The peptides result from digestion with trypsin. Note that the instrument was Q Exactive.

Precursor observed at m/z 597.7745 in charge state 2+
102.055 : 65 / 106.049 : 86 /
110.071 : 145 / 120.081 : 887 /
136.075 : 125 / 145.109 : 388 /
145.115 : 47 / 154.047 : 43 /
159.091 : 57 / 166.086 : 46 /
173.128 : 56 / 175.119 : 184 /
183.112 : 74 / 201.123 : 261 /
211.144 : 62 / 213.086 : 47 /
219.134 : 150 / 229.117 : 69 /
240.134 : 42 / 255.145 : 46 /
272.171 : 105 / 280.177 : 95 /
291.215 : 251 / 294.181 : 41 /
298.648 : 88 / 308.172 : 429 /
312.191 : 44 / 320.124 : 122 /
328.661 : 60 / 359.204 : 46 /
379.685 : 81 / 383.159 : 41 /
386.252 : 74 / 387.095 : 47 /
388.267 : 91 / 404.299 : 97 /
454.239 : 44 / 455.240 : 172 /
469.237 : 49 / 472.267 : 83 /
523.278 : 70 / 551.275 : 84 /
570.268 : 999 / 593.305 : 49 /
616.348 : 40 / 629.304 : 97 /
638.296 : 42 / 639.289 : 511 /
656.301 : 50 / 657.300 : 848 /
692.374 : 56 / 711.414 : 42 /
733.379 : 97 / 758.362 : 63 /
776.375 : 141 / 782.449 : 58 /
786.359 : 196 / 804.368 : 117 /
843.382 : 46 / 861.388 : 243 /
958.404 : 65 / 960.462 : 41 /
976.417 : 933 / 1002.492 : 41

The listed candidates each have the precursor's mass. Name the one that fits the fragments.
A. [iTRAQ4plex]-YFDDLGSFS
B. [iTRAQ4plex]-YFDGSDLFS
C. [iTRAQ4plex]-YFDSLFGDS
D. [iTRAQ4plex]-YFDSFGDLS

Option D, [iTRAQ4plex]-YFDSFGDLS. Matched b and y ions by option: 4 for A, 4 for B, 5 for C and 9 for D.

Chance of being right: 99%
Interpreted peaks:
ion	m/z
y1	106.049
imm. F	120.081
imm. Y	136.075
cleaved tag	145.109
y2-H2O	201.123
y2	219.134
internal DL	229.117
a1	280.177
b1	308.172
internal FGD	320.124
b2	455.240
b3	570.268
a4	629.304
b4-H2O	639.289
b4	657.300
a5	776.375
b5-H2O	786.359
b5	804.368
b6-H2O	843.382
b6	861.388
b7-H2O	958.404
b7	976.417